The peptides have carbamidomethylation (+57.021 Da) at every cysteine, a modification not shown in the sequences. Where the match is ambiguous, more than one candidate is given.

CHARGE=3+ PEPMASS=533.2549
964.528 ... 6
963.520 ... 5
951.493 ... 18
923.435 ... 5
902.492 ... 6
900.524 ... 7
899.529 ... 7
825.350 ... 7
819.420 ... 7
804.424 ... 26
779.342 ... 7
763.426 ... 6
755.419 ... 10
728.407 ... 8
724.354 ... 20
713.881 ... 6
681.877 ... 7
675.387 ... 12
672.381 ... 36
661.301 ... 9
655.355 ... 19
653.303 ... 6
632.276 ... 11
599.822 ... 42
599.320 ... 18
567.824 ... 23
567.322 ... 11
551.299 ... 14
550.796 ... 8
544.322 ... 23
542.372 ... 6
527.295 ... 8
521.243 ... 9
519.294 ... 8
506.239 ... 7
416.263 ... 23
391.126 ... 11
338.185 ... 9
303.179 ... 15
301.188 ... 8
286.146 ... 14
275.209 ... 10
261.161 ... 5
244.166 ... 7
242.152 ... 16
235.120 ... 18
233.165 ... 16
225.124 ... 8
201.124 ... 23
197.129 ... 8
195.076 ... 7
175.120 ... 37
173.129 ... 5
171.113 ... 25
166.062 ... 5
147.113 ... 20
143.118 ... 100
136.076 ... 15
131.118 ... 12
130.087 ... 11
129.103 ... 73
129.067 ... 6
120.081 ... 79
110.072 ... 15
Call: IQM[Oxidation]DQFM[Oxidation]QQLQR
How sure: 99%
Close rivals: none in contention
PTMs: oxidation on M3 and oxidation on M7; Formula: C66H108N20O22S2; Theoretical neutral mass: 1596.7388 Da; Error: +2.5 ppm; Matched intensity: 30%; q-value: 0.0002; Taxon: Homo sapiens; Observed mass: 1596.743 Da; Stretches of unproven order: I1-Q2, M3-Q5
Peak assignments:
964.528 ... 6 [none]
963.520 ... 5 [none]
951.493 ... 18 [none]
923.435 ... 5 [none]
902.492 ... 6 [y7-CH4SO]
900.524 ... 7 [none]
899.529 ... 7 [none]
825.350 ... 7 [none]
819.420 ... 7 [y6]
804.424 ... 26 [none]
779.342 ... 7 [b6]
763.426 ... 6 [none]
755.419 ... 10 [y6-CH4SO]
728.407 ... 8 [none]
724.354 ... 20 [none]
713.881 ... 6 [none]
681.877 ... 7 [none]
675.387 ... 12 [none]
672.381 ... 36 [y5]
661.301 ... 9 [none]
655.355 ... 19 [y5-NH3]
653.303 ... 6 [none]
632.276 ... 11 [b5]
599.822 ... 42 [none]
599.320 ... 18 [none]
567.824 ... 23 [none]
567.322 ... 11 [none]
551.299 ... 14 [none]
550.796 ... 8 [none]
544.322 ... 23 [y4]
542.372 ... 6 [none]
527.295 ... 8 [y4-NH3]
521.243 ... 9 [none]
519.294 ... 8 [none]
506.239 ... 7 [none]
416.263 ... 23 [y3]
391.126 ... 11 [none]
338.185 ... 9 [none]
303.179 ... 15 [y2]
301.188 ... 8 [none]
286.146 ... 14 [none]
275.209 ... 10 [none]
261.161 ... 5 [none]
244.166 ... 7 [none]
242.152 ... 16 [b2]
235.120 ... 18 [none]
233.165 ... 16 [none]
225.124 ... 8 [b2-NH3]
201.124 ... 23 [none]
197.129 ... 8 [none]
195.076 ... 7 [none]
175.120 ... 37 [y1]
173.129 ... 5 [none]
171.113 ... 25 [none]
166.062 ... 5 [none]
147.113 ... 20 [none]
143.118 ... 100 [none]
136.076 ... 15 [none]
131.118 ... 12 [none]
130.087 ... 11 [none]
129.103 ... 73 [none]
129.067 ... 6 [none]
120.081 ... 79 [Imm-F]
110.072 ... 15 [none]

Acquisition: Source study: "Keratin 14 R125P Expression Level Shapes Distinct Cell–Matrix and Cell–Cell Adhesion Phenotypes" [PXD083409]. The sample was obtained from Homo sapiens. Sample details: material: integrin adhesion complexes from keratinocytes; time: 72 h culture; extract: DTBP-crosslinked integrin adhesion complex isolation, in-gel trypsin digestion. Digest: trypsin. The data come from Q Exactive HF.